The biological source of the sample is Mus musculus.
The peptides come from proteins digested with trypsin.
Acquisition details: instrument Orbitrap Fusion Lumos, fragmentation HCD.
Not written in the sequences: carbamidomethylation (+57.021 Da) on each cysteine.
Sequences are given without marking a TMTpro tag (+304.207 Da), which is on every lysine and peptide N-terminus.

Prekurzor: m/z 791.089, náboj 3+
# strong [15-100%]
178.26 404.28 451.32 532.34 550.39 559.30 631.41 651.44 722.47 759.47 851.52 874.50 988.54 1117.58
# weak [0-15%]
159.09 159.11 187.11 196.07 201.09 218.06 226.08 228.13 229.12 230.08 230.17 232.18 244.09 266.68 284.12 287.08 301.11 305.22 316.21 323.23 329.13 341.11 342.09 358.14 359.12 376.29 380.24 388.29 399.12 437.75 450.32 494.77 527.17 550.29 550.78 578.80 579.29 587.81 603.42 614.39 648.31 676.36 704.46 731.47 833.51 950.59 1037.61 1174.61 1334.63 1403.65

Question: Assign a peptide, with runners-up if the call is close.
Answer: VQVQDNEGCSVEATVK
Confidence in the match: 99%
Close rivals: none found

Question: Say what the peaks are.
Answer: internal SV-CO (159.11), internal SV (187.11), internal EA (201.09), internal GC (218.06), internal QV (228.13), internal VE (229.12), internal DN (230.08), internal QD (244.09), internal NEG (301.11), cleaved tag (305.22), internal DNE-H2O (341.11), internal QDN (358.14), internal DNE (359.12), a1 (376.29), b1 (404.28), y1 (451.32), b2 (532.34), y2 (550.39), a3 (603.42), b3-NH3 (614.39), b3 (631.41), y3 (651.44), y4-H2O (704.46), y4 (722.47), a4 (731.47), b4 (759.47), y5-H2O (833.51), y5 (851.52), b5 (874.50), y6 (950.59), b6 (988.54), y7 (1037.61), b7 (1117.58), b8 (1174.61), b9 (1334.63), b10-H2O (1403.65)

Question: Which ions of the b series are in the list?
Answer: b1, b2, b3, b4, b5, b6, b7, b8 and b9.

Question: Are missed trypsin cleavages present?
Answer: Count: 0.

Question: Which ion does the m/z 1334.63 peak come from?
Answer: The peak at m/z 1334.63 belongs to b9, i.e. the first 9 residues (VQVQDNEGC), charge 1+.

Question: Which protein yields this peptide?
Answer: Filamin-A (Flna, Q8BTM8), residues 709 to 724.